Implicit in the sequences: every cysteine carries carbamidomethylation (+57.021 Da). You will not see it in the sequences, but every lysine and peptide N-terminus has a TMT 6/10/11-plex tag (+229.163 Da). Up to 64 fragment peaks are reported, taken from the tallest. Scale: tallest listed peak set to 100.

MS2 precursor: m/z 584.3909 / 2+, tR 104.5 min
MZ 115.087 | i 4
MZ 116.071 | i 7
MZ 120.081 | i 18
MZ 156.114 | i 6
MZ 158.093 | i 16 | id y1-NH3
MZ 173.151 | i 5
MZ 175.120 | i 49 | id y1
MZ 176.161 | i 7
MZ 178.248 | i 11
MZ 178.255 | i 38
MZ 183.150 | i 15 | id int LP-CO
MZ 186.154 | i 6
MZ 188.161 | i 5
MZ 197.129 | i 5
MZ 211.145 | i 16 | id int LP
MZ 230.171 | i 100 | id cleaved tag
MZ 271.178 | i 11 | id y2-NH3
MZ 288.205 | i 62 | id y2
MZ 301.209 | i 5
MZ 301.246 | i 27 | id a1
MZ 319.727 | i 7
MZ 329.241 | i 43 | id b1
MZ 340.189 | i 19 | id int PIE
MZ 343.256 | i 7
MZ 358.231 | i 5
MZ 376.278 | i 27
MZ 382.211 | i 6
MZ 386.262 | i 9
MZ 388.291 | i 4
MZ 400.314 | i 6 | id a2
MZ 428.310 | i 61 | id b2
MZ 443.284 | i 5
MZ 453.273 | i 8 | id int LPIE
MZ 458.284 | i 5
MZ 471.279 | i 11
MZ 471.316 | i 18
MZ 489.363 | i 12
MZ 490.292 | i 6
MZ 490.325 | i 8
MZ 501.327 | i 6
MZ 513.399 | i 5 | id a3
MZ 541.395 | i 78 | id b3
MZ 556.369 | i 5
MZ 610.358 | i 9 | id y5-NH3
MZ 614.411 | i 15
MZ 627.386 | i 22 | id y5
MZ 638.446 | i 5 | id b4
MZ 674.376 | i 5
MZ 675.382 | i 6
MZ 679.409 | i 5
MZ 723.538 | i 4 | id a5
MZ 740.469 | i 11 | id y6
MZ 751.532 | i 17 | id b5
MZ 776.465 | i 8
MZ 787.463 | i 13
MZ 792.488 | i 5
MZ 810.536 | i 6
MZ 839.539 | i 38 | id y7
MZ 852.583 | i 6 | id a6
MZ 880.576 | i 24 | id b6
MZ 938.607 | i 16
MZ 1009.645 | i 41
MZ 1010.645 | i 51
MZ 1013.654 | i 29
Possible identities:
1. VVLPIELR (0.99)
Modifications: only the fixed ones; Precursor mass error: +7.1 ppm; Share of listed intensity explained: 59%; Protein match: Transcriptional regulator, AbrB family (Dhaf_0065, B8FY29); Protein positions: 16-23; Species: Desulfitobacterium hafniense; Precursor neutral mass: 1166.767 Da; Order not shown by the fragments: none

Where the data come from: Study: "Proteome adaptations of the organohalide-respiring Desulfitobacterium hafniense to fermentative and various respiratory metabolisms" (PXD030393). Sample from Desulfitobacterium hafniense DCB-2. Sample conditions: strain: DCB-2; material: cells; extract: OFF-Gel peptide fraction; fraction: 12. The digest was prepared with trypsin. Acquisition: HCD on Orbitrap Fusion Lumos.